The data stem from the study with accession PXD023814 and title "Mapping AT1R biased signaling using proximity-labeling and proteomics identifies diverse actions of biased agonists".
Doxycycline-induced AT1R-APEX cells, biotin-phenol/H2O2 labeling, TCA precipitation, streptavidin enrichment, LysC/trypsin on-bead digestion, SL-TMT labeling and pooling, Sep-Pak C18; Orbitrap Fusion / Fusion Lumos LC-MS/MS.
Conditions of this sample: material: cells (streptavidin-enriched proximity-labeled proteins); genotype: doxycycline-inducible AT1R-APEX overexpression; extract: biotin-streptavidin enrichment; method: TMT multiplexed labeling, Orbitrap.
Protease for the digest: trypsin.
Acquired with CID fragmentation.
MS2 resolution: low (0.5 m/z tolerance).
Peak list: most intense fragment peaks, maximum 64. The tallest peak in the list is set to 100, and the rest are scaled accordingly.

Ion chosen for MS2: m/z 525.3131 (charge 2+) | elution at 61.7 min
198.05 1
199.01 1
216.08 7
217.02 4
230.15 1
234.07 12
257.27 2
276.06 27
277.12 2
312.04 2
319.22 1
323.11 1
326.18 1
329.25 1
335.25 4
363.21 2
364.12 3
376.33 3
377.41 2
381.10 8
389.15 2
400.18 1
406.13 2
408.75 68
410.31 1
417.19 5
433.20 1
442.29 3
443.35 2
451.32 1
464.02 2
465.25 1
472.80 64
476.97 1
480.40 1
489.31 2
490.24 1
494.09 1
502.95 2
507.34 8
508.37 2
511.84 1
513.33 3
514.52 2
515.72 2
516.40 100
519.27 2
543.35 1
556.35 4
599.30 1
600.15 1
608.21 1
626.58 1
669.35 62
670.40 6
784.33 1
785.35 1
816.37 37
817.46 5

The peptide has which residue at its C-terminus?
Serine (S).

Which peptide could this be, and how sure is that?
[TMT6plex]-VINIFQS
Confidence in the match: 0.98

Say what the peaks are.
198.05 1 none
199.01 1 none
216.08 7 y2-H2O
217.02 4 none
230.15 1 none
234.07 12 y2
257.27 2 none
276.06 27 none
277.12 2 none
312.04 2 none
319.22 1 none
323.11 1 none
326.18 1 none
329.25 1 none
335.25 4 none
363.21 2 none
364.12 3 y3-NH3
376.33 3 none
377.41 2 none
381.10 8 y3
389.15 2 none
400.18 1 none
406.13 2 none
408.75 68 none
410.31 1 none
417.19 5 none
433.20 1 none
442.29 3 b2
443.35 2 none
451.32 1 none
464.02 2 none
465.25 1 none
472.80 64 none
476.97 1 none
480.40 1 none
489.31 2 none
490.24 1 none
494.09 1 none
502.95 2 none
507.34 8 none
508.37 2 none
511.84 1 none
513.33 3 none
514.52 2 none
515.72 2 none
516.40 100 prec-H2O++
519.27 2 none
543.35 1 none
556.35 4 b3
599.30 1 none
600.15 1 none
608.21 1 none
626.58 1 none
669.35 62 b4
670.40 6 b4 isotope
784.33 1 none
785.35 1 none
816.37 37 b5
817.46 5 b5 isotope

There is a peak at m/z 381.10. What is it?
m/z 381.10 represents y3, namely the last 3 residues (FQS), charge 1+.

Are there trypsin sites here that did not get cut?
Missed cleavages: none.